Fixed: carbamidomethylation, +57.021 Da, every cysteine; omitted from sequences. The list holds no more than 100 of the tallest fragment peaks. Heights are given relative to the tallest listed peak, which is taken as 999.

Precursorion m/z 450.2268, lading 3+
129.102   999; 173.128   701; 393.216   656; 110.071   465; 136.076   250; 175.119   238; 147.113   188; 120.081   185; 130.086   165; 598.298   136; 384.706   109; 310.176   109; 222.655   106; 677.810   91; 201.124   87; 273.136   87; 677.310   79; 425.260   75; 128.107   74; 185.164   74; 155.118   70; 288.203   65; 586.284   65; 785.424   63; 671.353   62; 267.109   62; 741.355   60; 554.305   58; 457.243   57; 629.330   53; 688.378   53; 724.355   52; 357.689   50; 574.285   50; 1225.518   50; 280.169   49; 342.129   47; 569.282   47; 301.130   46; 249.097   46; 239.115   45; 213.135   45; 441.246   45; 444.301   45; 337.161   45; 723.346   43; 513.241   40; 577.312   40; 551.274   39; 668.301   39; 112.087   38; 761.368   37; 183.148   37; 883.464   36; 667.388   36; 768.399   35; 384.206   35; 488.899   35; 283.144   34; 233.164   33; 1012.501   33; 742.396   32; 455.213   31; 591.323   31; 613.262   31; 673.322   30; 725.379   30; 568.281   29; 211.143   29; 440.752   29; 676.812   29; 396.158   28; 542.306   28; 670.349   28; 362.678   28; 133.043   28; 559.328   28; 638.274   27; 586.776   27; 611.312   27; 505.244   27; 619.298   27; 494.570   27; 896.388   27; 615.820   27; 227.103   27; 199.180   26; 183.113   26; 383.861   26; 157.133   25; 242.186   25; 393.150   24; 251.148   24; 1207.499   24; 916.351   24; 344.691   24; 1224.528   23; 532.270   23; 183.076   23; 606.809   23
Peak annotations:
immonium H	110.071
immonium R-NH3	112.087
y1	175.119
b2-NH3	183.076
y3^2+	213.135
y2	288.203
b3	337.161
y9^3+	383.861
y3	425.260
y4	554.305
y5	667.388
y7	883.464
y8	1012.501
Peptide matches:
#1 AQHESELEHLR 90%
Modifications: none | Chemical formula: C56H89N19O20 | Theoretical neutral mass: 1347.6531 Da | Mass error: +4.0 ppm | Bonds covered: 8 of 10 | Protein match: Pericentrin (Pcnt, P48725) | Organism: Mus musculus | Observed mass: 1347.659 Da | Order not fixed by the main ion series: A1-Q2, S5-E6

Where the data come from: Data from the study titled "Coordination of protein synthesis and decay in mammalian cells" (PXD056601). The sample was sourced from Mus musculus. Enzyme: trypsin. Which instrument and fragmentation? Orbitrap Exploris 480 and HCD.